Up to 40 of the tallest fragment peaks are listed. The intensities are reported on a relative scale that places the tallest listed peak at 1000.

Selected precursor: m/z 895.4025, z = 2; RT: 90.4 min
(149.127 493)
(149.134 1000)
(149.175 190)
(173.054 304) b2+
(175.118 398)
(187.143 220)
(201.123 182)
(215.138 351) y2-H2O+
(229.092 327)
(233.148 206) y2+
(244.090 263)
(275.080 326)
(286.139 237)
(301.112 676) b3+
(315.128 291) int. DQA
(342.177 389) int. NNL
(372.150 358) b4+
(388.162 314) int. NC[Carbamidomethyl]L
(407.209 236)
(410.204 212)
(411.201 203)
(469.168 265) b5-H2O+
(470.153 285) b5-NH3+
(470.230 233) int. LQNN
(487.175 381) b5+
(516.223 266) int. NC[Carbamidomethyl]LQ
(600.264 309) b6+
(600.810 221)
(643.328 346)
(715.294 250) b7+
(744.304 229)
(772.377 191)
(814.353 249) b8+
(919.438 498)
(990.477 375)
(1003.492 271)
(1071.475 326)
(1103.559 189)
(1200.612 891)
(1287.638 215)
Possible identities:
* GDQADLDVNC[Carbamidomethyl]LQNNLT: 99%
Mods: carbamidomethylation on C10
Formula: C71H116N22O30S
Precursor error: -2.5 ppm
Share of listed intensity explained: 39%
Bonds covered: 8 of 15
Protein match: Chondroitin sulfate proteoglycan 5 (CSPG5, O95196)
Protein's organism: Homo sapiens
Measured neutral mass: 1788.790 Da
Residues the ladder does not order: G1-D2, N9-N14, L15-T16

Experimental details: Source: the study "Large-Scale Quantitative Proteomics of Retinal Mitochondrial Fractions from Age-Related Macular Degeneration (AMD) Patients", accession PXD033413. The sample was prepared from Homo sapiens. Sample conditions: material: retinal pigment epithelium, organelle-enriched fraction; clinical group: no AMD (Minnesota Grading System stage 1). The proteins were cleaved with trypsin. The mass spectrometer was Orbitrap Fusion Lumos.